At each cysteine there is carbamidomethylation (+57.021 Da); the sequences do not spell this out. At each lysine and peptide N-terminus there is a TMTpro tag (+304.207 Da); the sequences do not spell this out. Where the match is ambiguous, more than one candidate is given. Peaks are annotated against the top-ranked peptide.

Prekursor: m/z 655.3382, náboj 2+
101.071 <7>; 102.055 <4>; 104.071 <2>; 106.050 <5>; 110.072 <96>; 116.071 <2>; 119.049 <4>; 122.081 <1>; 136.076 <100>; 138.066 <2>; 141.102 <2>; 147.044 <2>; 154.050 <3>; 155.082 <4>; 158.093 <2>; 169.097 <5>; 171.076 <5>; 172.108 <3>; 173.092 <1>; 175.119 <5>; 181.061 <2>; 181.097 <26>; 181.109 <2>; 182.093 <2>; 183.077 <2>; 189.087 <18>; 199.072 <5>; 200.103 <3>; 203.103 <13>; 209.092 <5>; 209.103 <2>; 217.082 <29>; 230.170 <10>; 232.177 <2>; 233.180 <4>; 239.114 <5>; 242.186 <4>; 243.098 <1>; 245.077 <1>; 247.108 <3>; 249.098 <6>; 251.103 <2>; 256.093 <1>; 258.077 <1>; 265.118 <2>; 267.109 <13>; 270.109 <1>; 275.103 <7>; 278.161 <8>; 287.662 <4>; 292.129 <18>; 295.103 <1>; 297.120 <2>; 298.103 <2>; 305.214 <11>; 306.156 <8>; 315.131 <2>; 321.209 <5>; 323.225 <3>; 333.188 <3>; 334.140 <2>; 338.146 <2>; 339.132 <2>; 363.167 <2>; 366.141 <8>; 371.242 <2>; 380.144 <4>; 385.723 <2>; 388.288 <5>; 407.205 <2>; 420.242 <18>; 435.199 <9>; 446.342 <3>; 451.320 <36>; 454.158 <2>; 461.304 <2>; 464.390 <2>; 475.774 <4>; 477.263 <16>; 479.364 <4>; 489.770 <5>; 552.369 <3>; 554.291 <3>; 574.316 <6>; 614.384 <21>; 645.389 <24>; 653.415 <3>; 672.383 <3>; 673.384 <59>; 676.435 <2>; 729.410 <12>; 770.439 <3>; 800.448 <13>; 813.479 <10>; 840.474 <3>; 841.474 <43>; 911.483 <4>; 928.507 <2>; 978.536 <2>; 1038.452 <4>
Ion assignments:
y1 +S 106.050
y2 +P 203.103
b1 +D 420.242
b2 +G 477.263
b3 +P 574.316
b4 +V 673.384
b5 +P 770.439
b6 +A 841.474
b7 +H 978.536
b7 2+ 489.770
b8 2+ +E 554.291
a4 645.389
a6 813.479
int(PAH) 306.156
int(AHE) 338.146
int(PAHE) 435.199
imm. E 102.055
imm. H 110.072
cleaved tag 305.214
Candidates:
  DGPVPAHEPS	0.99
Mods: only the fixed ones; Formula: C51[13C]7H89N13[15N]2O19; Monoisotopic mass: 1308.6635 Da; Protein's organism: Homo sapiens; Cleavage: one end was not made by the enzyme; Order taken from the database: none

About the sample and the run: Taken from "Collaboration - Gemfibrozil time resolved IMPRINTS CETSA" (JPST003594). Sample source (organism): Homo sapiens. Sample details: strain: PC3; fraction: 17. The protease here was trypsin. Note that the data were acquired on Q Exactive with HCD fragmentation.